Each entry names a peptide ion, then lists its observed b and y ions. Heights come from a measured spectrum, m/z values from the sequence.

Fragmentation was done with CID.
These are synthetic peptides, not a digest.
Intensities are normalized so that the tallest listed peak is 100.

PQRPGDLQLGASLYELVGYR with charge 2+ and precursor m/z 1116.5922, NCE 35
1581.864	100% (y14)
651.321	83% (b6)
1099.578	32% (y9)
1850.965	14% (y17)
1012.546	13% (y8)
1625.828	11% (b15)
607.356	10% (y5)
1227.637	10% (y11)
382.220	9% (b3)
1468.779	8% (y13)
1340.721	7% (y12)
764.405	6% (b7)
1005.548	6% (b9)
1062.569	6% (b10)
813.418	5% (b15(2+))
1004.037	5% (y18(2+))
1068.066	5% (y19(2+))
1133.606	4% (b11)
1738.912	4% (b16)
395.204	3% (y3)
494.272	3% (y4)
736.399	3% (y6)
869.960	3% (b16(2+))
892.464	3% (b8)
899.462	3% (y7)
1170.615	3% (y10)
1220.638	3% (b12)
748.896	2% (b14(2+))
877.460	2% (y16(2+))
925.986	2% (y17(2+))
1029.536	2% (b19(2+))
1333.722	2% (b13)
1496.786	2% (b14)
1753.912	2% (y16)
1837.981	2% (b17)
479.272	1% (b4)
536.294	1% (b5)
667.365	1% (b13(2+))
734.893	1% (y13(2+))
919.494	1% (b17(2+))

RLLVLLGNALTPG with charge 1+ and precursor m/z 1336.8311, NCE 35
1164.746	100% (b11)
1063.699	70% (b10)
879.577	68% (b8)
1261.799	45% (b12)
950.615	40% (b9)
765.535	35% (b7)
708.513	19% (b6)
595.429	14% (b5)
482.345	8% (b4)
383.277	3% (b3)
629.325	1% (y7)
855.493	1% (y9)
1067.646	1% (y11)

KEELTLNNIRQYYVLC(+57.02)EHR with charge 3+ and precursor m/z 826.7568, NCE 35
1175.584	100% (y18(2+))
1111.063	96% (y17(2+))
989.999	67% (y15(2+))
1046.542	42% (y16(2+))
882.968	39% (b14(2+))
939.510	36% (b15(2+))
1084.046	24% (b17(2+))
712.349	19% (y10(2+))
714.403	18% (b6)
1152.576	17% (b18(2+))
813.404	14% (y6)
601.319	13% (b5)
768.891	13% (y11(2+))
976.467	12% (y7)
312.178	10% (y2)
751.902	8% (b12(2+))
1019.525	7% (b16(2+))
606.341	6% (b10(2+))
942.489	6% (b8)
670.370	5% (b11(2+))
500.271	4% (b4)
1139.530	4% (y8)
634.298	3% (y9(2+))
1055.573	3% (b9)
1267.589	3% (y9)
387.187	2% (b3)
441.220	2% (y3)
488.737	2% (y7(2+))
528.290	2% (b9(2+))
570.269	2% (y8(2+))
833.433	2% (b13(2+))
1211.674	2% (b10)
357.705	1% (b6(2+))
407.205	1% (y6(2+))

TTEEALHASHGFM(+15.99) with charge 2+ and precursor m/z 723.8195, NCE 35
641.297	100% (b12(2+))
802.330	76% (y7)
665.271	44% (y6)
558.251	42% (y10(2+))
567.762	41% (b11(2+))
622.772	33% (y11(2+))
915.414	32% (y8)
1077.496	31% (b10)
782.368	30% (b7)
853.405	25% (b8)
594.234	24% (y5)
940.437	23% (b9)
986.451	23% (y9)
507.202	22% (y4)
539.252	16% (b10(2+))
673.296	16% (y12(2+))
1281.586	15% (b12)
370.143	13% (y3)
1134.517	12% (b11)
1115.494	11% (y10)
645.309	10% (b6)
313.122	9% (y2)
532.225	9% (b5)
461.188	7% (b4)
1244.536	7% (y11)
427.206	5% (b8(2+))
458.211	4% (y8(2+))
332.145	2% (b3)
401.669	2% (y7(2+))
470.722	2% (b9(2+))
493.729	2% (y9(2+))
391.688	1% (b7(2+))

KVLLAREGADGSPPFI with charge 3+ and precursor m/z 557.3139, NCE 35
769.920	100% (b15(2+))
599.333	12% (b12(2+))
473.276	8% (y4)
696.386	8% (b14(2+))
647.859	4% (b13(2+))
279.170	1% (y2)

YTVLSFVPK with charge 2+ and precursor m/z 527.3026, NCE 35
789.487	100% (y7)
690.419	55% (y6)
577.334	39% (y5)
265.118	34% (b2)
345.713	29% (y6(2+))
244.166	27% (y2)
810.440	20% (b7)
477.271	14% (b4)
490.302	9% (y4)
890.535	8% (y8)
343.234	7% (y3)
364.187	7% (b3)
395.247	7% (y7(2+))
564.303	3% (b5)
711.371	2% (b6)
907.492	1% (b8)

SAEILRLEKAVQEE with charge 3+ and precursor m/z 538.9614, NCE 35
728.904	100% (y12(2+))
734.412	49% (b13(2+))
607.841	32% (y10(2+))
664.383	28% (y11(2+))
551.299	23% (y9(2+))
670.388	20% (b6)
288.119	8% (b3)
912.515	8% (b8)
401.203	7% (b4)
514.287	6% (b5)
605.861	5% (b11(2+))
764.422	5% (y13(2+))
159.076	4% (b2)
556.327	4% (b10(2+))
277.103	3% (y2)
335.698	3% (b6(2+))
405.162	3% (y3)
456.761	3% (b8(2+))
504.230	3% (y4)
520.809	3% (b9(2+))
703.362	3% (y6)
392.240	2% (b7(2+))
945.489	2% (y8)
783.472	1% (b7)

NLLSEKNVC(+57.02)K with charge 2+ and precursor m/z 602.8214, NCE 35
864.424	100% (y7)
489.258	68% (y8(2+))
977.508	57% (y8)
341.218	27% (b3)
648.350	19% (y5)
777.392	19% (y6)
520.255	18% (y4)
228.134	16% (b2)
545.800	15% (y9(2+))
898.499	15% (b8)
307.143	14% (y2)
1058.530	10% (b9)
557.293	9% (b5)
324.679	6% (y5(2+))
432.716	6% (y7(2+))
406.212	4% (y3)
799.431	4% (b7)
428.250	3% (b4)
685.388	2% (b6)

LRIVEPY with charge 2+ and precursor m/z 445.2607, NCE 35
611.388	100% (b5)
279.134	90% (y2)
482.345	28% (b4)
354.724	26% (b6(2+))
408.177	11% (y3)
182.081	5% (y1)
708.440	3% (b6)
270.192	2% (b2)
383.277	2% (b3)
620.329	2% (y5)

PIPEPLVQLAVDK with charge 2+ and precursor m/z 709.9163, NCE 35
604.848	100% (y11(2+))
1208.688	40% (y11)
982.593	31% (y9)
491.800	10% (y9(2+))
211.144	3% (b2)
661.390	3% (y12(2+))
437.239	2% (b4)
673.388	2% (y6)
772.456	2% (y7)

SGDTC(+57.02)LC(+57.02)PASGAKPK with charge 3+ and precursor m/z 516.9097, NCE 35
702.834	100% (y13(2+))
645.321	72% (y12(2+))
594.797	50% (y11(2+))
378.224	30% (y8(2+))
458.239	25% (y9(2+))
731.345	23% (y14(2+))
755.441	21% (y8)
587.351	20% (y6)
794.281	13% (b7)
361.135	11% (b4)
260.088	10% (b3)
500.319	10% (y5)
634.250	9% (b6)
294.179	5% (y6(2+))
658.388	3% (y7)
244.166	2% (y2)
372.261	2% (y3)
443.298	2% (y4)
962.371	2% (b9)
653.282	1% (b13(2+))
701.808	1% (b14(2+))

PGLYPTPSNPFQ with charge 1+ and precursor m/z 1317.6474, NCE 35
887.426	100% (y8)
689.325	62% (y6)
1050.489	43% (y9)
927.457	40% (b9)
1171.578	35% (b11)
813.414	10% (b8)
629.329	7% (b6)
391.198	6% (y3)
1163.573	6% (y10)
431.229	4% (b4)
528.282	4% (b5)
790.373	4% (y7)
1024.510	4% (b10)
1220.595	4% (y11)
505.241	2% (y4)